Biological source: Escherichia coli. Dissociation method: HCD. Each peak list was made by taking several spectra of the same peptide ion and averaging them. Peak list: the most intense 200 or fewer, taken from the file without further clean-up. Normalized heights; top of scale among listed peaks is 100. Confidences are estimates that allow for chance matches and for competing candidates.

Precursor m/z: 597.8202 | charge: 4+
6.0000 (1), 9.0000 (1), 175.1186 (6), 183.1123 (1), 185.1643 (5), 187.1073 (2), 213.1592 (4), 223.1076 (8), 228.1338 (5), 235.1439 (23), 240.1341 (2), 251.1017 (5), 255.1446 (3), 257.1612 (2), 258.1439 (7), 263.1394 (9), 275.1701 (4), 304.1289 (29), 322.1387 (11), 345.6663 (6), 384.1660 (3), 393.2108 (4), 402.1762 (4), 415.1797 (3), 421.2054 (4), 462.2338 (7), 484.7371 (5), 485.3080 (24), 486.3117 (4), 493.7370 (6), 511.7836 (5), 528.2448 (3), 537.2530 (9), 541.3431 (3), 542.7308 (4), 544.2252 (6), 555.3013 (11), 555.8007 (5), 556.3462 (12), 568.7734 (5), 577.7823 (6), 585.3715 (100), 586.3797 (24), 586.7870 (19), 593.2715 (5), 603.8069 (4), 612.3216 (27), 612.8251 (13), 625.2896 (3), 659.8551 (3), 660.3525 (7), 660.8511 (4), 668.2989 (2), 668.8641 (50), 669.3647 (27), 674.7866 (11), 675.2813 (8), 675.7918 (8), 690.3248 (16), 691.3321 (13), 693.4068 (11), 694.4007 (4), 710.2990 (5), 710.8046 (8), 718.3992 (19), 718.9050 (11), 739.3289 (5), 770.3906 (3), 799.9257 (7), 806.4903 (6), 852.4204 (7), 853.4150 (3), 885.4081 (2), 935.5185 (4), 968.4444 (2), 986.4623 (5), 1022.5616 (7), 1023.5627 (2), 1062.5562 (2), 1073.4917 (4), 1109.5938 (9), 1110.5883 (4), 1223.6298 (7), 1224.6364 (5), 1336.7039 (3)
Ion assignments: 275.1701 is y2 +QK; 485.3080 is y4 +PL; 556.3462 is y5 +A; 693.4068 is y6 +H; 806.4903 is y7 +L; 935.5185 is y8 +E; 1022.5616 is y9 +S; 511.7836 is y9++; 1109.5938 is y10 +S; 555.3013 is y10++; 1223.6298 is y11 +N; 612.3216 is y11++; 1336.7039 is y12 +L; 668.8641 is y12++; 718.3992 is y13++ +V; 799.9257 is y14++ +Y; 257.1612 is y2-H2O; 258.1439 is y2-NH3; 603.8069 is y11-NH3++; 659.8551 is y12-H2O++; 660.3525 is y12-NH3++; 304.1289 is int ASY-H2O; 322.1387 is int ASY; 421.2054 is int ASYV; 486.3117 is y4 M+1; 555.8007 is y10++ M+1; 612.8251 is y11++ M+1; 660.8511 is y12-NH3++ M+1; 669.3647 is y12++ M+1; 694.4007 is y6 M+1; 718.9050 is y13++ M+1; 1023.5627 is y9 M+1; 1110.5883 is y10 M+1; 1224.6364 is y11 M+1
ID: M[+15.9949]KDLKASYVLNSSELHAPLQK (prob. 99%)
Matched intensity: 47%
Cleavages seen: 12 of 20
Species: Escherichia coli
Order not fixed by the main ion series: M1-S7, P18-L19, Q20-K21